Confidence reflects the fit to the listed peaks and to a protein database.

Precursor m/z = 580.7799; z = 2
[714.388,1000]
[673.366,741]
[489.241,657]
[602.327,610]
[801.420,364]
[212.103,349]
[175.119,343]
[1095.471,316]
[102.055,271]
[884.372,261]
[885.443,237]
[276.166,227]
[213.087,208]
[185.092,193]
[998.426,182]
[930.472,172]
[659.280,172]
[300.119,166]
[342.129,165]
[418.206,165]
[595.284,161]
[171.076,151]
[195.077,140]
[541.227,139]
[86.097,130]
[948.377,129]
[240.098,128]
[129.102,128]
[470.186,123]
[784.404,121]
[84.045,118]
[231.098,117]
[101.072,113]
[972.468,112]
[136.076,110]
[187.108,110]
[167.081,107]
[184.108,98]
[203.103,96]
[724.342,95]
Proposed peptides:
* ETEQALANER | 0.99
Chemical formula: C46H77N15O20
Mass error: -1.4 ppm
Share of listed intensity explained: 50%
Bond coverage: 7 of 9
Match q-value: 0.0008
Organism: Homo sapiens
Stretches of unproven order: E1-T2, N8-E9
Fragment annotation:
[714.388,1000] = unassigned
[673.366,741] = y6
[489.241,657] = y4
[602.327,610] = y5
[801.420,364] = y7
[212.103,349] = unassigned
[175.119,343] = y1
[1095.471,316] = unassigned
[102.055,271] = a1
[884.372,261] = unassigned
[885.443,237] = unassigned
[276.166,227] = unassigned
[213.087,208] = b2-H2O
[185.092,193] = unassigned
[998.426,182] = unassigned
[930.472,172] = y8
[659.280,172] = unassigned
[300.119,166] = unassigned
[342.129,165] = b3-H2O
[418.206,165] = y3
[595.284,161] = unassigned
[171.076,151] = unassigned
[195.077,140] = unassigned
[541.227,139] = b5-H2O
[86.097,130] = Imm-L/I
[948.377,129] = unassigned
[240.098,128] = unassigned
[129.102,128] = unassigned
[470.186,123] = b4-H2O
[784.404,121] = y7-NH3
[84.045,118] = Imm-E-H2O
[231.098,117] = b2
[101.072,113] = Imm-Q
[972.468,112] = unassigned
[136.076,110] = unassigned
[187.108,110] = unassigned
[167.081,107] = unassigned
[184.108,98] = unassigned
[203.103,96] = a2
[724.342,95] = unassigned

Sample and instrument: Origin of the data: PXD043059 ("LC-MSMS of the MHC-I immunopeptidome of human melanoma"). The sample was obtained from Homo sapiens. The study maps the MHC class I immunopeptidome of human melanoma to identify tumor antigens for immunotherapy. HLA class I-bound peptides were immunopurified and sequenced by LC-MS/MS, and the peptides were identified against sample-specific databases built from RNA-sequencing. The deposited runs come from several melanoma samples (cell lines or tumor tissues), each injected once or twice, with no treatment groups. Experimental condition: extract: MHC class I immunoprecipitated peptides. Take into account that no protease digestion was applied to these peptides. MS/MS acquired on orbitrap.